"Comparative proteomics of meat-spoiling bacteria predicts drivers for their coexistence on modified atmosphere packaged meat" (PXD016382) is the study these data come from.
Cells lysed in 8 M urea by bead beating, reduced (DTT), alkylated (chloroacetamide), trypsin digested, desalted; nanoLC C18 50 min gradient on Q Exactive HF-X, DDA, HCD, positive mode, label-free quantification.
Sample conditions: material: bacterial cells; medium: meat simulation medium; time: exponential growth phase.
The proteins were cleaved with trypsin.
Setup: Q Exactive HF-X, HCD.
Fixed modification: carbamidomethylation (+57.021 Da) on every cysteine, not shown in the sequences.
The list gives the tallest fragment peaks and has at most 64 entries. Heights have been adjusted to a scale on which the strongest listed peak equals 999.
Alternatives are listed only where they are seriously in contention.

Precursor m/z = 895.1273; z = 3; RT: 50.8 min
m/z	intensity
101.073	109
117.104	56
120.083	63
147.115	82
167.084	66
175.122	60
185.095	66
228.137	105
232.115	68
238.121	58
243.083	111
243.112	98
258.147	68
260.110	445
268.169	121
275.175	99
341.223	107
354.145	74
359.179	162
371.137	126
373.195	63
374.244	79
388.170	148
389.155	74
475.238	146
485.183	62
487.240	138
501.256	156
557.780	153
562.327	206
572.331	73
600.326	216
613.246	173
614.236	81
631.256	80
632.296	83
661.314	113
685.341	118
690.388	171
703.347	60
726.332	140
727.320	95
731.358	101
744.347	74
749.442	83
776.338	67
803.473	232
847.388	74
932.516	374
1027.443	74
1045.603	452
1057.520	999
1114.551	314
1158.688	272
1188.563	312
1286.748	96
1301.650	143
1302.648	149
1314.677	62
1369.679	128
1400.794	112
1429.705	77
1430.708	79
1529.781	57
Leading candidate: LGHQVTIFTTTDPSAPEDEENIIR 0.90
Mods: none
Molecular formula: C116H183N31O42
Calculated monoisotopic mass: 2682.3137 Da
Share of listed intensity explained: 14%
Taxon: Carnobacterium divergens
Precursor neutral mass: 2682.360 Da
Residues the ladder does not order: L1-I7, F8-T11, P13-A15, P16-I23
Annotated peaks: y9 (1114.55), b11²⁺ (600.33), y9²⁺ (557.78), y12 (1369.68), y12²⁺ (685.34), imm. Q (101.07), b7 (749.44), imm. F (120.08), b12 (1314.68), y1 (175.12)
Probable second peptide in the scan: EMQNQLLELQSTVQK/2 at m/z 894.98, with y1 (147.12), y2 (275.18), y3 (374.24), b3 (389.16), y5 (562.33), b5 (631.26), y6 (690.39), b6 (744.35), y7 (803.47), y8 (932.52), y9 (1045.60), y10 (1158.69), y11 (1286.75), y12 (1400.79)